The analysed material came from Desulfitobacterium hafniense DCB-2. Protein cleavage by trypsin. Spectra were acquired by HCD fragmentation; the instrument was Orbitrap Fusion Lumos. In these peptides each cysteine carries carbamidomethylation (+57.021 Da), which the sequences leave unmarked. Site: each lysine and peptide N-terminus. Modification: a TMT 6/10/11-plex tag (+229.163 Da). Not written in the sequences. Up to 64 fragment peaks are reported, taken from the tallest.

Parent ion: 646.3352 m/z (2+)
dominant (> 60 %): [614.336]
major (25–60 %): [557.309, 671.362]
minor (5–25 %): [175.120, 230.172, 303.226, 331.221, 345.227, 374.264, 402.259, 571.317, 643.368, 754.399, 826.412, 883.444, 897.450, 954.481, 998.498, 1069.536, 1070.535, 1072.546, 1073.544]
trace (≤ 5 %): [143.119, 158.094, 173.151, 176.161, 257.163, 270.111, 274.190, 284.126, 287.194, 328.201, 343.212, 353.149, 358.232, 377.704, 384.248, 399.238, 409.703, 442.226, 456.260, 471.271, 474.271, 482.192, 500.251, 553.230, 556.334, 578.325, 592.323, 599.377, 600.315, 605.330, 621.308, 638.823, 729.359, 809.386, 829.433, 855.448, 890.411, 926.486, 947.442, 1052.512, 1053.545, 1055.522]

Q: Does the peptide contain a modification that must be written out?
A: Yes, as follows: oxidation on M6.

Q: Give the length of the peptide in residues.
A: Number of residues: 10.

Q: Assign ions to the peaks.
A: y1 +R (175.120), y2 +V (274.190), y3 +A (345.227), y4 +E (474.271), y5 +M[+15.9949] (621.308), y8 +PGD (890.411), b1 +T (331.221), b2 +A (402.259), b4 +PG (556.334), b5 +D (671.362), b7 +M[+15.9949]E (947.442), y1-NH3 (158.094), y2-NH3 (257.163), y3-NH3 (328.201), y4-H2O (456.260), y5-CH4SO (557.309), y7-CH4SO (729.359), y8-CH4SO (826.412), y9-CH4SO (897.450), b2-H2O (384.248), b6-CH4SO (754.399), b7-CH4SO (883.444), b8-CH4SO (954.481), b9-CH4SO (1053.545), a1 (303.226), a2 (374.264), a5 (643.368), precursor-CH4SO 2+ (614.336), internal PGD (270.111), intact tag (230.172)

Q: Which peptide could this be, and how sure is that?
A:
- TAPGDM[+15.9949]EAVR	secure, 99%

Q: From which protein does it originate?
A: Probable transcriptional regulatory protein Dhaf_3629 (Dhaf_3629, B8FQV9), residues 177 to 186.

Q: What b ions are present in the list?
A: b1, b2, b4, b5 and b7.

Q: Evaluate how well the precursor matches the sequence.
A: That is an error of +9.1 ppm, since the calculated m/z is 646.3293.

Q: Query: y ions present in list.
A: y1, y2, y3, y4, y5 and y8.